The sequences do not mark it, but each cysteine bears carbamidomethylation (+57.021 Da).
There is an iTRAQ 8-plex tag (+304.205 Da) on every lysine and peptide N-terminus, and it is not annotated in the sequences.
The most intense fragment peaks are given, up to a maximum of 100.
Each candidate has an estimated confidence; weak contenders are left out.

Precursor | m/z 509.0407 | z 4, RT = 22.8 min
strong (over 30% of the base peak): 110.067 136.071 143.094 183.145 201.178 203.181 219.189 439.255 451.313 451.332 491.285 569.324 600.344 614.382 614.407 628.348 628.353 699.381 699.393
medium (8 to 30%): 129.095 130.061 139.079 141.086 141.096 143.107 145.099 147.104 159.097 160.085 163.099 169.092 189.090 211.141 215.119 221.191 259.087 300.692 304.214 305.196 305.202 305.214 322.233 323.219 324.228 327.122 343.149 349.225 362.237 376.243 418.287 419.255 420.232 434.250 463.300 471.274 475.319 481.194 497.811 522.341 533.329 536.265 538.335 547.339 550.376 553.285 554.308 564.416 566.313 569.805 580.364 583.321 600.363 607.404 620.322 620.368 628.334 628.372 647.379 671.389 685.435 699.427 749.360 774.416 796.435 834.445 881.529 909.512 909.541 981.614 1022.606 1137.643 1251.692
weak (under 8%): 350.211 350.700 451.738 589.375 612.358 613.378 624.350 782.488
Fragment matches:
451.313 y1 +K
614.382 y2 +Y
491.285 b1 +W
628.353 b2 +H
699.393 b3 +A
796.435 b4 +P
909.512 b5 +L
1022.606 b6 +I
1137.643 b7 +D
569.324 b7²⁺
1251.692 b8 +N
554.308 y7-NH3²⁺
463.300 a1
600.363 a2
671.389 a3
881.529 a5
324.228 int(PLI)
439.255 int(PLID)
305.214 cleaved tag
Likeliest peptide: WHAPLIDNPAYK
How sure: 0.99
Modified residues: only the fixed ones
Formula: C82[13C]14H145N23[15N]2O23
Intensity explained: 26%
Precursor neutral mass: 2032.134 Da

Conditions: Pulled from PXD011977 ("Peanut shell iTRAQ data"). The sample was obtained from Arachis hypogaea. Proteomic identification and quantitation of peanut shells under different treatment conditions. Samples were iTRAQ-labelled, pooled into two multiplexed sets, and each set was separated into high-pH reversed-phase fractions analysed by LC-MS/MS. Sample conditions: run type: fraction series; material: shell; extract: high-pH reversed-phase peptide fraction; itraq channels: mixed treatment conditions. Protease: trypsin. Instrument used: TripleTOF 5600.